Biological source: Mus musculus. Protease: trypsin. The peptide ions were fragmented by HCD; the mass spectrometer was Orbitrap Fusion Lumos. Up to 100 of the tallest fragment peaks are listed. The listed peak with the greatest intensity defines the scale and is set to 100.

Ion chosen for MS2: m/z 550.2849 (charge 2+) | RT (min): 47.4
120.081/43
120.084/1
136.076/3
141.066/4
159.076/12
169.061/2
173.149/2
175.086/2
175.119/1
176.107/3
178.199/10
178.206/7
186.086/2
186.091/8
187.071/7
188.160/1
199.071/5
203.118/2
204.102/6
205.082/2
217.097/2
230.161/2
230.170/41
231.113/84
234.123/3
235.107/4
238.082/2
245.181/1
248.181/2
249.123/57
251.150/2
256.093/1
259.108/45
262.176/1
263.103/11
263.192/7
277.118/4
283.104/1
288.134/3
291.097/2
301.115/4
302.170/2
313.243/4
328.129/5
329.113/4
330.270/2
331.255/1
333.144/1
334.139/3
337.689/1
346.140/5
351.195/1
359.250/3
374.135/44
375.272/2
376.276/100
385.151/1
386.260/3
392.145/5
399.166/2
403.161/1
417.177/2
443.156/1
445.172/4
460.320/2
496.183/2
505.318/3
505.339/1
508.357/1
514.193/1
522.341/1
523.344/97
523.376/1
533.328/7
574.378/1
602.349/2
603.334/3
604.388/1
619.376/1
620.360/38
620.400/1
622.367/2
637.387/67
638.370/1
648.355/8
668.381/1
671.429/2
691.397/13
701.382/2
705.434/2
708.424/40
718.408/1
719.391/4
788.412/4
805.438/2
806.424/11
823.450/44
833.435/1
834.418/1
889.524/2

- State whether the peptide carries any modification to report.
  Yes, specifically a TMT 6/10/11-plex tag on K7.

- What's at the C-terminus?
  K, lysine.

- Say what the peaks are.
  [(120.081, "imm. F"), (159.076, "int DA-CO"), (186.086, "int AN"), (187.071, "int DA"), (230.170, "intact tag"), (235.107, "int FD-CO"), (249.123, "a2+"), (259.108, "b2-H2O+"), (263.103, "int FD"), (277.118, "b2+"), (301.115, "int DAN"), (334.139, "int FDA"), (359.250, "y1-NH3+"), (374.135, "b3-H2O+"), (376.276, "y1+"), (392.145, "b3+"), (445.172, "b4-H2O+"), (523.344, "y2+"), (619.376, "y3-H2O+"), (620.360, "y3-NH3+"), (637.387, "y3+"), (691.397, "y4-NH3+"), (708.424, "y4+"), (805.438, "y5-H2O+"), (806.424, "y5-NH3+"), (823.450, "y5+")]

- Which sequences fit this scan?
  1. EFDANFK[+229.1629] - 0.98

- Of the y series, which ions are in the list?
  y1, y2, y3, y4 and y5.

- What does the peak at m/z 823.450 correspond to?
  m/z 823.450 is due to y5+, that is, the last 5 residues (DANFK), charge 1+.

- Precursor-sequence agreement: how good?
  We calculate m/z 550.2847, so the error is +0.3 ppm.

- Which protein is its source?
  Large ribosomal subunit protein mL45 (Mrpl45, Q9D0Q7), residues 127 to 133.